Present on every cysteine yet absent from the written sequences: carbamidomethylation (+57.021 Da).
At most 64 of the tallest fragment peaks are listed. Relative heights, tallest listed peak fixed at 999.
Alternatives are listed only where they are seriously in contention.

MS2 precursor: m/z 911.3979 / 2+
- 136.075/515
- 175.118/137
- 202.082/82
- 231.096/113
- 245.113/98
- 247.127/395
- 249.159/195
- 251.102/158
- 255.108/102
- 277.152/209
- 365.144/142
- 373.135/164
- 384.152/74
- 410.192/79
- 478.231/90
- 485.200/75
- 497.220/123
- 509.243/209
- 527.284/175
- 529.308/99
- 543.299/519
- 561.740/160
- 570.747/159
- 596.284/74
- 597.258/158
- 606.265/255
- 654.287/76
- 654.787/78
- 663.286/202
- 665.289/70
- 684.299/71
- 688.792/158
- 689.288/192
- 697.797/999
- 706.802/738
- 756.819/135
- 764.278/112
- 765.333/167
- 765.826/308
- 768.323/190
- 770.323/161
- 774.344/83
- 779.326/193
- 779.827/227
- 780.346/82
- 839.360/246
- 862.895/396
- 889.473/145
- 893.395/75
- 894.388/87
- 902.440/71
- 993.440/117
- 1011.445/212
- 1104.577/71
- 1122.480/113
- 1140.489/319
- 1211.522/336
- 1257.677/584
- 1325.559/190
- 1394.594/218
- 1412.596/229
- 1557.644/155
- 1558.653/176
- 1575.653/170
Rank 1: SNHGLSGDAATEANSYID
Posterior probability: 0.99
Modified residues: none
Molecular formula: C74H112N22O32
Calculated monoisotopic mass: 1820.7813 Da
Mass error: -0.0 ppm
Matched intensity: 65%
Measured neutral mass: 1820.781 Da
Peak annotations:
- 136.075/515 = immonium Y
- 175.118/137 = unassigned
- 202.082/82 = b2
- 231.096/113 = internal-TE
- 245.113/98 = unassigned
- 247.127/395 = y2
- 249.159/195 = internal-YI-CO
- 251.102/158 = internal-SY
- 255.108/102 = unassigned
- 277.152/209 = internal-YI
- 365.144/142 = internal-NSY
- 373.135/164 = unassigned
- 384.152/74 = unassigned
- 410.192/79 = y3
- 478.231/90 = unassigned
- 485.200/75 = unassigned
- 497.220/123 = y4
- 509.243/209 = b5
- 527.284/175 = unassigned
- 529.308/99 = unassigned
- 543.299/519 = unassigned
- 561.740/160 = b12-H2O(2+)
- 570.747/159 = b12(2+)
- 596.284/74 = unassigned
- 597.258/158 = b13-H2O(2+)
- 606.265/255 = b13(2+)
- 654.287/76 = b14-H2O(2+)
- 654.787/78 = b14-H2O(2+) M+1
- 663.286/202 = b14(2+)
- 665.289/70 = unassigned
- 684.299/71 = unassigned
- 688.792/158 = unassigned
- 689.288/192 = unassigned
- 697.797/999 = b15-H2O(2+)
- 706.802/738 = b15(2+)
- 756.819/135 = unassigned
- 764.278/112 = unassigned
- 765.333/167 = unassigned
- 765.826/308 = unassigned
- 768.323/190 = b8
- 770.323/161 = unassigned
- 774.344/83 = unassigned
- 779.326/193 = b16-H2O(2+)
- 779.827/227 = b16-NH3(2+)
- 780.346/82 = unassigned
- 839.360/246 = b9
- 862.895/396 = unassigned
- 889.473/145 = unassigned
- 893.395/75 = unassigned
- 894.388/87 = y8-H2O
- 902.440/71 = unassigned
- 993.440/117 = b11-H2O
- 1011.445/212 = b11
- 1104.577/71 = unassigned
- 1122.480/113 = b12-H2O
- 1140.489/319 = b12
- 1211.522/336 = b13
- 1257.677/584 = unassigned
- 1325.559/190 = b14
- 1394.594/218 = b15-H2O
- 1412.596/229 = b15
- 1557.644/155 = b16-H2O
- 1558.653/176 = b16-H2O M+1
- 1575.653/170 = b16

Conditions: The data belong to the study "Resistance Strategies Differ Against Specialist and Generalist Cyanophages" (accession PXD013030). Experimental condition: organism: Synechococcus; treatment: cyanophage infection. The digest was prepared with trypsin. These are HCD spectra acquired on Q Exactive.